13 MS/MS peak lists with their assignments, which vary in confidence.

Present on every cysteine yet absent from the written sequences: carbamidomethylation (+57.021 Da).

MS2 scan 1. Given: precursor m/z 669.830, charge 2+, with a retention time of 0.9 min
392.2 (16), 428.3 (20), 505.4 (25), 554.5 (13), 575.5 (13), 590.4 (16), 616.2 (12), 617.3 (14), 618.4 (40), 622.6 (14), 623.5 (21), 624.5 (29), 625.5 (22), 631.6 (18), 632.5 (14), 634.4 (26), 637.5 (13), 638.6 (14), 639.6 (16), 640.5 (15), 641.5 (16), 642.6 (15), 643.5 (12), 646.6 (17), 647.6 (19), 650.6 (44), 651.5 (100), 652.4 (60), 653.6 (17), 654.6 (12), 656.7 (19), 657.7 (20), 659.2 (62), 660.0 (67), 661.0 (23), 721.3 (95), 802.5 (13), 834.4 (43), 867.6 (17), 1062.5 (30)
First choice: YLDLISNDE[Methyl]SR - moderate, 70%; else YLDLISND[Methyl]ESR - very weak, 20%
The fragments leave the site open.
Ions assigned under the best match: 634.4 is y5; 721.3 is y6; 834.4 is y7; 1062.5 is y9; 392.2 is b3; 505.4 is b4; 618.4 is b5; 617.3 is y5-NH3

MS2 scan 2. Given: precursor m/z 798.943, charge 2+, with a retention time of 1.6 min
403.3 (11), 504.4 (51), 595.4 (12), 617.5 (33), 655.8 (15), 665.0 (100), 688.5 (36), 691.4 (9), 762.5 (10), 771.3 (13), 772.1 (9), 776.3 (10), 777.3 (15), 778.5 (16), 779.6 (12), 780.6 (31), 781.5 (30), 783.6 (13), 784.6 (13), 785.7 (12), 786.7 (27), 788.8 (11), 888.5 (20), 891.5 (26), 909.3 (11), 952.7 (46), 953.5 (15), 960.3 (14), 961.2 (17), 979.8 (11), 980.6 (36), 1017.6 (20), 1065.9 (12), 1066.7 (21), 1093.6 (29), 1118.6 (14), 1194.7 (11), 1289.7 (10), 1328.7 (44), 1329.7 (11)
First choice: [Delta:H(2)C(2)]-ELPLTESLALTIDR - strong, 85%
Intensity explained: 57%
Cleavages seen: 8 of 13
Residues whose order the peaks leave open: E1-L2, P3-L4, S7-L8, I12-R14
Ions assigned: 403.3 is y3; 504.4 is y4; 617.5 is y5; 688.5 is y6; 888.5 is y8; 1017.6 is y9; 1118.6 is y10; 1328.7 is y12; 665.0 is y12^2; 980.6 is b9; 1093.6 is b10; 1194.7 is b11; 783.6 is y7-H2O; 691.4 is b6-H2O; 778.5 is b7-H2O; 891.5 is b8-H2O; 1289.7 is b12-H2O; 1329.7 is y12 13C

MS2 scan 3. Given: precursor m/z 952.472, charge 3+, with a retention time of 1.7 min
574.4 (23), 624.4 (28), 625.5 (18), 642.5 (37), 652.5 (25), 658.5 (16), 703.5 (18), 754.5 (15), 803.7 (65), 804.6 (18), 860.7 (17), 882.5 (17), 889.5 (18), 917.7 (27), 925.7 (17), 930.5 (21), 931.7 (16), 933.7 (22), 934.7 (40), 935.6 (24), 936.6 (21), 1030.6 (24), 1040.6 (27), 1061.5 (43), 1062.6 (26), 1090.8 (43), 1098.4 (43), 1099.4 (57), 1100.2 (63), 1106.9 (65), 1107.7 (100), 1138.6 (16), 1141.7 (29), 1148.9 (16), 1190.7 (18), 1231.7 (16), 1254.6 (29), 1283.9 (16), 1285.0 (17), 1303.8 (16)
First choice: TTINLVP[Oxidation]ENEVLNVLEGDDAETNALR - very weak, 35%
Ions assigned: 574.4 is y5; 703.5 is y6; 889.5 is y8; 1061.5 is y10; 1190.7 is y11; 1303.8 is y12; 652.5 is y12^2; 1107.7 is y20^2; 642.5 is b6; 1141.7 is b21^2; 1285.0 is b24^2; 624.4 is b6-H2O; 917.7 is b17-H2O^2; 1062.6 is y10 13C

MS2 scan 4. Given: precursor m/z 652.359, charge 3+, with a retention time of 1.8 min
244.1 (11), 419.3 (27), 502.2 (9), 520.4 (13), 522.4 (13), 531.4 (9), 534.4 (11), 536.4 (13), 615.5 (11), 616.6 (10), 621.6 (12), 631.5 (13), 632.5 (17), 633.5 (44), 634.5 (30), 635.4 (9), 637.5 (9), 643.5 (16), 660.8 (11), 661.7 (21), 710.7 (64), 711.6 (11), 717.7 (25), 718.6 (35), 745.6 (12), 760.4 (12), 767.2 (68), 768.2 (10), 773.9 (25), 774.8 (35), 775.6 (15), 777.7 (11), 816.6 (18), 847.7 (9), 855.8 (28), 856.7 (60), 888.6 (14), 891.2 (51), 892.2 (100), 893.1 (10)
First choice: TAAYLLP[Oxidation]ALQHLLDFPR - very weak, 35%; else TAAYLLPALQH[Oxidation]LLDFPR - very weak, 35%
The fragments leave the site open.
Ions assigned under the best match: 419.3 is y3; 534.4 is y4; 760.4 is y6; 718.6 is y12^2; 774.8 is y13^2; 856.7 is y14^2; 892.2 is y15^2; 244.1 is b3; 520.4 is b5; 633.5 is b6; 891.2 is b16^2; 615.5 is b6-H2O

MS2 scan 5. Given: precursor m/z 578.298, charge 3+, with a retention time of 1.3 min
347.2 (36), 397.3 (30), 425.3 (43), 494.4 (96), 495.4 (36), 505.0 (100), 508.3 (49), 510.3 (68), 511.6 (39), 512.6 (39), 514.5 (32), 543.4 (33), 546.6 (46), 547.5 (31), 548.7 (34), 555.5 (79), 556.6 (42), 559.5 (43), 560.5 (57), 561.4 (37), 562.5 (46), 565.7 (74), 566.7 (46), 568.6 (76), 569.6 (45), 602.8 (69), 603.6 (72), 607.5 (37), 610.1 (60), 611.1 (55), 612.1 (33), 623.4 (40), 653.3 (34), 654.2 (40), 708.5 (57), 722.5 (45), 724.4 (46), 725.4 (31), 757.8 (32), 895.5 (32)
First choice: NSAGAIPGLDEFTLTAR - very weak, 35%
Ions assigned: 347.2 is y3; 708.5 is y6

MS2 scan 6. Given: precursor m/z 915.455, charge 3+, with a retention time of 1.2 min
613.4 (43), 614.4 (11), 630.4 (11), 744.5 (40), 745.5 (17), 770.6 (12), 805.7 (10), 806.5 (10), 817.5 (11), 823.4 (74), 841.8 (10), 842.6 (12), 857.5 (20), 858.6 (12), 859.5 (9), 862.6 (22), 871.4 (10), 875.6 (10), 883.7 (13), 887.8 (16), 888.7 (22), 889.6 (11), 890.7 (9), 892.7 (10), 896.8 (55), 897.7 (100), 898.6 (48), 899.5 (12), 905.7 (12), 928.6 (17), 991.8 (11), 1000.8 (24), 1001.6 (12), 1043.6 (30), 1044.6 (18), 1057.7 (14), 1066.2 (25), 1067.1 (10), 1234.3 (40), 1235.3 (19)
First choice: LYPANATTNSSHGVTSVDAIMPVLER selected as M+1 - weak, 60%; else LYPANATTN[Deamidated]SSHGVTSVDAIMPVLER - very weak, 10%; else LYPAN[Deamidated]ATTNSSHGVTSVDAIMPVLER - very weak, 10%
Ions assigned under the best match: 613.4 is y5; 744.5 is y6; 857.5 is y7; 928.6 is y8; 1043.6 is y9; 1234.3 is y24^2; 823.4 is y24^3; 630.4 is b6; 1000.8 is b20^2; 1066.2 is b21^2; 991.8 is b20-H2O^2; 614.4 is y5 13C; 745.5 is y6 13C; 858.6 is y7 13C; 1044.6 is y9 13C

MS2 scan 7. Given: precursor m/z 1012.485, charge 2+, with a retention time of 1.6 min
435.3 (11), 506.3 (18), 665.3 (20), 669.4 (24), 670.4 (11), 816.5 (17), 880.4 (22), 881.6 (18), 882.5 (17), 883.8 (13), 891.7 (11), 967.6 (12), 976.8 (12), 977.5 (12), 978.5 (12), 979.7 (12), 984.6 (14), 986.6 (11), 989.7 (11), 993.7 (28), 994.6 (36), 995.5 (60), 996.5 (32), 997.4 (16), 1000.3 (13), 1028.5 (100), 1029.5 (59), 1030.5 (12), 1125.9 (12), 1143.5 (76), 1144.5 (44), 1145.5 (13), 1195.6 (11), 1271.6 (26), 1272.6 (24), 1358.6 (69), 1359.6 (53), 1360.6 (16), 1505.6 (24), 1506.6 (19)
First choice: LFADAFSQDPDFYAFIR selected as M+1 - strong, 85%
Intensity explained: 72%
Cleavages seen: 9 of 16
Residues whose order the peaks leave open: L1-A5, P10-D11, F15-R17
Ions assigned: 435.3 is y3; 506.3 is y4; 669.4 is y5; 816.5 is y6; 1028.5 is y8; 1143.5 is y9; 1271.6 is y10; 1358.6 is y11; 1505.6 is y12; 665.3 is b6; 880.4 is b8; 995.5 is b9; 977.5 is b9-H2O; 978.5 is b9-NH3; 670.4 is y5 13C; 996.5 is b9 13C; 1029.5 is y8 13C; 1144.5 is y9 13C; 1272.6 is y10 13C; 1359.6 is y11 13C; 1506.6 is y12 13C

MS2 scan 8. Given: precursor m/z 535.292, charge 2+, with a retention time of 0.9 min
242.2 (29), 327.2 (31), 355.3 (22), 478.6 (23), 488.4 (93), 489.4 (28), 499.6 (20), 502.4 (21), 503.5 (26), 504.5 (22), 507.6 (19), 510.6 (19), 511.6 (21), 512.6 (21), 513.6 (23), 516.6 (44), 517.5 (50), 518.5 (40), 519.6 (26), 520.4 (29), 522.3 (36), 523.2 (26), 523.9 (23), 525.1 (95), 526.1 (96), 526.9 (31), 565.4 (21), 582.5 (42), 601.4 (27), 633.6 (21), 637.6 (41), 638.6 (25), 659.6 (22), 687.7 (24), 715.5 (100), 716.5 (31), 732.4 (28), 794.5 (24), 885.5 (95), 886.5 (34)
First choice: IAGINIPDQ[Deamidated]K - very strong, 98%
Intensity explained: 44%
Cleavages seen: 6 of 9
Residues whose order the peaks leave open: I1-A2, P7-D8, Q9-K10
Ions assigned: 488.4 is y4; 601.4 is y5; 715.5 is y6; 885.5 is y8; 242.2 is b3; 355.3 is b4; 582.5 is b6; 794.5 is b8; 565.4 is b6-NH3; 526.1 is prec-H2O^2; 489.4 is y4 13C; 716.5 is y6 13C; 886.5 is y8 13C

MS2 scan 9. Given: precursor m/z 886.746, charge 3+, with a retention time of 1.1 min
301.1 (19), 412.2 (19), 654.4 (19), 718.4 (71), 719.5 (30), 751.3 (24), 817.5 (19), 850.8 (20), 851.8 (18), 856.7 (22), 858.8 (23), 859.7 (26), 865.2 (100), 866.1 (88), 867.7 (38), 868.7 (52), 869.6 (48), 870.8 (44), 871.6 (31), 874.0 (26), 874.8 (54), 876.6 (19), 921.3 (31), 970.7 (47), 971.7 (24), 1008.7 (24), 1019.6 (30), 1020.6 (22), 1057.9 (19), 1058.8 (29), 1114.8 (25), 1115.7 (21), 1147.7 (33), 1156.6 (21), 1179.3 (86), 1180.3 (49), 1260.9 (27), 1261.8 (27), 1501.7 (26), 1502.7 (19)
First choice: HYEIVFMVHPDQSEQVPGM[Oxidation]IER selected as M+1 - moderate, 80%
Ions assigned: 718.4 is y6; 817.5 is y7; 1501.7 is y13; 751.3 is y13^2; 1008.7 is y17^2; 1057.9 is y18^2; 1114.8 is y19^2; 1179.3 is y20^2; 1260.9 is y21^2; 301.1 is b2; 1019.6 is b8; 1156.6 is b9; 856.7 is b14^2; 921.3 is b15^2; 970.7 is b16^2; 412.2 is b3-H2O; 719.5 is y6 13C; 1020.6 is b8 13C; 1502.7 is y13 13C

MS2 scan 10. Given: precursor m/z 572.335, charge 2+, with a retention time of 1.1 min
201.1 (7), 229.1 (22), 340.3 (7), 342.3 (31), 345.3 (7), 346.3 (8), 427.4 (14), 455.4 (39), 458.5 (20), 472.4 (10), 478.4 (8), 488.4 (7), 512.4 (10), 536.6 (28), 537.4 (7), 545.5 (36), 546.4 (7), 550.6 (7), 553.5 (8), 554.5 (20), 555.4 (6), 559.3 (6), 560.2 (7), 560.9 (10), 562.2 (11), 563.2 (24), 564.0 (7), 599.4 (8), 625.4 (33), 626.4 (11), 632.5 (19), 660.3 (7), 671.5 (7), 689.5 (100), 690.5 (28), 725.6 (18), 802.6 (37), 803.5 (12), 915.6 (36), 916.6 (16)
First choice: VQ[Deamidated]LLGSGSILR - strong, 95%
Intensity explained: 69%
Cleavages seen: 6 of 10
Residues whose order the peaks leave open: V1-Q2, S8-R11
Ions assigned: 488.4 is y4; 545.5 is y5; 632.5 is y6; 689.5 is y7; 345.3 is y7^2; 802.6 is y8; 915.6 is y9; 458.5 is y9^2; 229.1 is b2; 342.3 is b3; 455.4 is b4; 512.4 is b5; 599.4 is b6; 671.5 is y7-H2O; 201.1 is a2; 427.4 is a4; 563.2 is prec-H2O^2; 546.4 is y5 13C; 690.5 is y7 13C; 803.5 is y8 13C; 916.6 is y9 13C

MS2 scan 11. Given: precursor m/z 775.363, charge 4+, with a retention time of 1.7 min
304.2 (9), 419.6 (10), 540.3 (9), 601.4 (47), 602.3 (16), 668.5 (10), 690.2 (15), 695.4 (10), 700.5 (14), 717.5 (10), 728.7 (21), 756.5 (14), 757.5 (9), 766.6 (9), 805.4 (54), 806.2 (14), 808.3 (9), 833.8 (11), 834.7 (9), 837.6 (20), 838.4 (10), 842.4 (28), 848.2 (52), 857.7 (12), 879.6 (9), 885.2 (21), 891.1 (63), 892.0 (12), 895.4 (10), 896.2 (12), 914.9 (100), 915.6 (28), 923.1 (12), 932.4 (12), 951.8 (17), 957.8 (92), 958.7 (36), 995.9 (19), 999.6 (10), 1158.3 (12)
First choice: LNEAEQVMDMFGDHFGLNIVHVPAEER selected as M+1 - moderate, 75%
Ions assigned: 304.2 is y2; 601.4 is y5; 700.5 is y6; 837.6 is y7; 419.6 is y7^2; 728.7 is y19^3; 805.4 is y21^3; 848.2 is y22^3; 891.1 is y23^3; 914.9 is y24^3; 957.8 is y25^3; 995.9 is y26^3; 932.4 is b25^3; 756.5 is a7; 540.3 is y14^3 or b5-NH3; 602.3 is y5 13C; 838.4 is y7 13C

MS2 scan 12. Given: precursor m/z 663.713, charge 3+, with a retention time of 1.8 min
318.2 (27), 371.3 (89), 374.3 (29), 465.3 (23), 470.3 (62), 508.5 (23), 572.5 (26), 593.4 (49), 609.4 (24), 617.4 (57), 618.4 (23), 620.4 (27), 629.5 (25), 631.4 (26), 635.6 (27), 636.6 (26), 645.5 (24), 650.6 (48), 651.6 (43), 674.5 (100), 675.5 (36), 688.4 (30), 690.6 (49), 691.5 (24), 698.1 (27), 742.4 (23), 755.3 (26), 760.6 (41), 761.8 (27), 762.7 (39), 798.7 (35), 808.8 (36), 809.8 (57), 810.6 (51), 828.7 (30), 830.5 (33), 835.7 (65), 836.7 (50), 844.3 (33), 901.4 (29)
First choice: no reliable match

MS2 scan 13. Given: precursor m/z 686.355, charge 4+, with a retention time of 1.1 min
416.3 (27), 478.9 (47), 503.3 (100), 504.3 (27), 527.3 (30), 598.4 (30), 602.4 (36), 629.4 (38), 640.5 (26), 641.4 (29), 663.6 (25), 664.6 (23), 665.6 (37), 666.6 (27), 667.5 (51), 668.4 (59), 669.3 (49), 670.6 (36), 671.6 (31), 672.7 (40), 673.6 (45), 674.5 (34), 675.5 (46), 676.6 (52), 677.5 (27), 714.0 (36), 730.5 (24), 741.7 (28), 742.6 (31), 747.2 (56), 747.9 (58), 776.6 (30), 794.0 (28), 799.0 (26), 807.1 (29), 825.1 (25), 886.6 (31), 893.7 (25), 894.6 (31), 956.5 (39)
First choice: unknown

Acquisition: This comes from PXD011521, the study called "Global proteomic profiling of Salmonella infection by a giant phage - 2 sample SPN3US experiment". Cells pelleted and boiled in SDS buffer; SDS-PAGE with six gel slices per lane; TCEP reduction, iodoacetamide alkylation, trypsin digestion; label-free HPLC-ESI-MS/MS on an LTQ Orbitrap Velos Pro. The proteins had been digested by trypsin. The instrument was LTQ Orbitrap Velos. Expect fragment mass errors of up to 0.5 m/z.